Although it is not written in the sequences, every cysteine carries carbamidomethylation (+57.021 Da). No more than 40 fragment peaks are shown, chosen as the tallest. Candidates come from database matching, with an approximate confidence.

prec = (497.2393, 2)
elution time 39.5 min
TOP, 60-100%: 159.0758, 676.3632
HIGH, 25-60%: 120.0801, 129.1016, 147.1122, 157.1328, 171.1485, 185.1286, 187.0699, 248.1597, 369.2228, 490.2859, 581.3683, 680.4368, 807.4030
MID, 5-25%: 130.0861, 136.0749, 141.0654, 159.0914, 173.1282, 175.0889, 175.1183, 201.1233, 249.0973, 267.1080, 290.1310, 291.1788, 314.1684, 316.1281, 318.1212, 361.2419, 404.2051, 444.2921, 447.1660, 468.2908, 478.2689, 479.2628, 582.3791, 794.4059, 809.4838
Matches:
#1 DAMWELTK [0.99]
Modified residues: none
Chemical formula: C44H68N10O14S
Backbone bonds with an ion: 6 of 7
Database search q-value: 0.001
Protein: Uncharacterized protein (C08F8.3, S6FN37)
Position in protein: 218-225
Protein's organism: Caenorhabditis elegans
Ions assigned:
ion	m/z
y1-H2O	129.1016
y1-NH3	130.0861
y1	147.1122
a2	159.0758
W immonium	159.0914
b2	187.0699
y2	248.1597
internal WE	316.1281
y3	361.2419
y6++	404.2051
internal MWE	447.1660
y4	490.2859
y5	676.3632
y6	807.4030

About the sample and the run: Source organism: Caenorhabditis elegans. Sample details: material: embryos; treatment: heat stress (26 °C); extract: GFP-Trap immunoprecipitation. Digestion enzyme: trypsin. Data were collected with HCD fragmentation on Orbitrap Exploris 480.